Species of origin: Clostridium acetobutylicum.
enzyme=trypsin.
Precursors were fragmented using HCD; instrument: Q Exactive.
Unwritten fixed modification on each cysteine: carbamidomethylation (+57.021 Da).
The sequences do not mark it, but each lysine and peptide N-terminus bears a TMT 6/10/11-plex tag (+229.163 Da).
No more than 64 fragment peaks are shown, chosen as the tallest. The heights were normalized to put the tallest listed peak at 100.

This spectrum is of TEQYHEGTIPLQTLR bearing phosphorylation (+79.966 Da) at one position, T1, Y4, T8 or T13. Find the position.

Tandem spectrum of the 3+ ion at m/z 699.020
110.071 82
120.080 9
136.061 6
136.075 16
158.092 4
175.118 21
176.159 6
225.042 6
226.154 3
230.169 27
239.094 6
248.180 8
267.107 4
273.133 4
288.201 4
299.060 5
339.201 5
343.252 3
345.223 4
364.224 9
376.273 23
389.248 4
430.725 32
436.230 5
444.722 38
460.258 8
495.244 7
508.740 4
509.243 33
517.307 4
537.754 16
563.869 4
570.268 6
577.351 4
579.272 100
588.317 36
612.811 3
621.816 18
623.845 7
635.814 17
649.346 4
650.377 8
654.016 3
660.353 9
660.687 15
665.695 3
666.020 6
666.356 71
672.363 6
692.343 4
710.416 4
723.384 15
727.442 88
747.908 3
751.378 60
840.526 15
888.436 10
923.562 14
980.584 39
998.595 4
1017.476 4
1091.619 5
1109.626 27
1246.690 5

The site is T8, that is, TEQYHEGT[+79.9663]IPLQTLR. ion(s): b(5)++ at 444.722, b(6)++ at 509.243 and b(4) at 751.378 | fits: T8 | does not fit: Y4. What is seen for y(6)++ at 364.224, y(6) at 727.442 and y(7) at 840.526 fits T8 and does not fit T13. The fragment evidence, b(5)++ at 444.722, b(3) at 588.317 and b(4) at 751.378, agrees with T8 but not with T1.

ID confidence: very high
Peak assignments: immonium H = 110.071, immonium Y = 136.075, y(1)-NH3 = 158.092, y(1) = 175.118, tag ion = 230.169, int(HE) = 267.107, y(2) = 288.201, int(PLQ) = 339.201, y(6)++ = 364.224, y(3) = 389.248, b(5)++ = 444.722, b(2) = 460.258, b(6)++ = 509.243, y(4) = 517.307, b(7)++ = 537.754, b(8)-H3PO4++ = 579.272, b(3) = 588.317, y(11)-H3PO4++ = 623.845, b(9)-H3PO4++ = 635.814, p-H3PO4+++ = 666.356, y(6)-NH3 = 710.416, a(4) = 723.384, y(6) = 727.442, b(4) = 751.378, y(7) = 840.526, b(5) = 888.436, y(8)-H3PO4 = 923.562, y(9)-H3PO4 = 980.584, b(6) = 1017.476, y(10)-H3PO4 = 1109.626, y(11)-H3PO4 = 1246.690